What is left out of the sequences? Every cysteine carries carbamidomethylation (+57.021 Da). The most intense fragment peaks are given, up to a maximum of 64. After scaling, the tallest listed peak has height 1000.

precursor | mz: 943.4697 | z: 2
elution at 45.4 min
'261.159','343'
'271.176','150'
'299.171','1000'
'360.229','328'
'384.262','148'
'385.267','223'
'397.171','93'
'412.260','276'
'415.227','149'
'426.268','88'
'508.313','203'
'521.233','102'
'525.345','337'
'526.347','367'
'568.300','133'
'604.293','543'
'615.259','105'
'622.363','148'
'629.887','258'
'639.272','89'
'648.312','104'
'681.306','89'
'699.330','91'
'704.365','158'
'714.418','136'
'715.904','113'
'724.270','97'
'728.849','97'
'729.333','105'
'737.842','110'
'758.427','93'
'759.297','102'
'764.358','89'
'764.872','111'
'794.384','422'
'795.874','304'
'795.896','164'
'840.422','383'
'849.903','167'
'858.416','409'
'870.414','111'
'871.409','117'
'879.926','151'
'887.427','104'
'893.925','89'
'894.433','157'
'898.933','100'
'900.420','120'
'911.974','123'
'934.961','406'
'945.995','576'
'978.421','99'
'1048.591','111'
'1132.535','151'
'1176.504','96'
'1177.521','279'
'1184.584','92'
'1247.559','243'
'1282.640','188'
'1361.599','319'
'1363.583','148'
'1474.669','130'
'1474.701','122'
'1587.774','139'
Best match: VAQILNDYEHVDEVNK - 99%
Formula: C82H128N22O29
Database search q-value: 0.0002
Observed mass: 1884.925 Da
Specificity: one end was not made by the enzyme
Order not shown by the fragments: Y8-E9, H10-V11
Assignments:
'261.159','343' [y2]
'271.176','150' [a3]
'299.171','1000' [b3]
'360.229','328' [y3]
'384.262','148' [a4]
'385.267','223' [unassigned]
'397.171','93' [unassigned]
'412.260','276' [b4]
'415.227','149' [unassigned]
'426.268','88' [internal AQIL]
'508.313','203' [b5-NH3]
'521.233','102' [unassigned]
'525.345','337' [b5]
'526.347','367' [unassigned]
'568.300','133' [unassigned]
'604.293','543' [y5]
'615.259','105' [unassigned]
'622.363','148' [b6-NH3]
'629.887','258' [unassigned]
'639.272','89' [unassigned]
'648.312','104' [unassigned]
'681.306','89' [y11(2+)]
'699.330','91' [b12(2+)]
'704.365','158' [unassigned]
'714.418','136' [unassigned]
'715.904','113' [unassigned]
'724.270','97' [unassigned]
'728.849','97' [y12-H2O(2+)]
'729.333','105' [y12-NH3(2+)]
'737.842','110' [y12(2+)]
'758.427','93' [unassigned]
'759.297','102' [unassigned]
'764.358','89' [unassigned]
'764.872','111' [unassigned]
'794.384','422' [y13(2+)]
'795.874','304' [unassigned]
'795.896','164' [unassigned]
'840.422','383' [y7]
'849.903','167' [y14-NH3(2+)]
'858.416','409' [y14(2+)]
'870.414','111' [b15(2+)]
'871.409','117' [unassigned]
'879.926','151' [unassigned]
'887.427','104' [unassigned]
'893.925','89' [y15(2+)]
'894.433','157' [y15(2+) M+1]
'898.933','100' [unassigned]
'900.420','120' [unassigned]
'911.974','123' [unassigned]
'934.961','406' [p-NH3(2+)]
'945.995','576' [unassigned]
'978.421','99' [unassigned]
'1048.591','111' [unassigned]
'1132.535','151' [y9]
'1176.504','96' [unassigned]
'1177.521','279' [unassigned]
'1184.584','92' [unassigned]
'1247.559','243' [y10]
'1282.640','188' [b11]
'1361.599','319' [y11]
'1363.583','148' [unassigned]
'1474.669','130' [y12]
'1474.701','122' [unassigned]
'1587.774','139' [y13]

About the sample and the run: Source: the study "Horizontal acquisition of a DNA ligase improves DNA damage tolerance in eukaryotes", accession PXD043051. The sample was prepared from Adineta vaga. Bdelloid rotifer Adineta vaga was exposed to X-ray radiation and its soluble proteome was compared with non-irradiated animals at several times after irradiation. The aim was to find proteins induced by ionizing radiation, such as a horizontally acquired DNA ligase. Recorded for this sample: material: whole animal soluble protein extract. Digestion was done with trypsin. Acquired on timsTOF Pro.